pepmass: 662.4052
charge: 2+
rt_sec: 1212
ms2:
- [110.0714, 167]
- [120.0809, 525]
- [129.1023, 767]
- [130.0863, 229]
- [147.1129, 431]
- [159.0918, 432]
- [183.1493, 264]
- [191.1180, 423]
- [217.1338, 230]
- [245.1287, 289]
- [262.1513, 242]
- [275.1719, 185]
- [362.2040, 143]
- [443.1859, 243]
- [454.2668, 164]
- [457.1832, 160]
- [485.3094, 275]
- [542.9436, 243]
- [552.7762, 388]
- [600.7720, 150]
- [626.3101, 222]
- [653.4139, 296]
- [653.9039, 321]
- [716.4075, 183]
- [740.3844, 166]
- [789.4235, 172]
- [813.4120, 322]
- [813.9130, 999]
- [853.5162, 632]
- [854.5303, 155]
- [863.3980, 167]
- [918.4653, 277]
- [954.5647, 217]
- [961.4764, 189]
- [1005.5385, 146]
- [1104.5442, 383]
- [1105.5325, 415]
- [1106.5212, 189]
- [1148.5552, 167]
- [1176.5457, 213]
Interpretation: QLKTPGLTPLQK
Probability correct: 0.90
Mods: none
Formula: C60H106N16O17
Calculated monoisotopic mass: 1322.7922 Da
Error: +2.8 ppm
Matched intensity: 25%
Source protein: Glycosyl hydrolase family 98 putative carbohydrate-binding module domain-containing protein (Amuc_0026, B2UL84)
Species: Akkermansia muciniphila
Neutral mass: 1322.796 Da
Fragment assignments: {"147.1129": "y1", "275.1719": "y2", "485.3094": "y4", "853.5162": "y8", "954.5647": "y9", "129.1023": "y1-H2O", "130.0863": "y1-NH3", "454.2668": "b4-NH3"}
Probable co-eluting peptide: AFWEERAASGAK (2+, m/z 661.83): y4 362.2040, y8 789.4235, y9 918.4653, y10 1104.5442, b11 1176.5457

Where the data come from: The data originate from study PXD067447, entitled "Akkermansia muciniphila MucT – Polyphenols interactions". Sample: Akkermansia muciniphila ATCC BAA-835. Recorded for this sample: strain: MucT (ATCC BAA-835); material: cells; medium: basal medium; treatment: vehicle control; time: 21 h. The peptides come from proteins digested with trypsin. MS/MS on Orbitrap Exploris 480, fragmentation by HCD.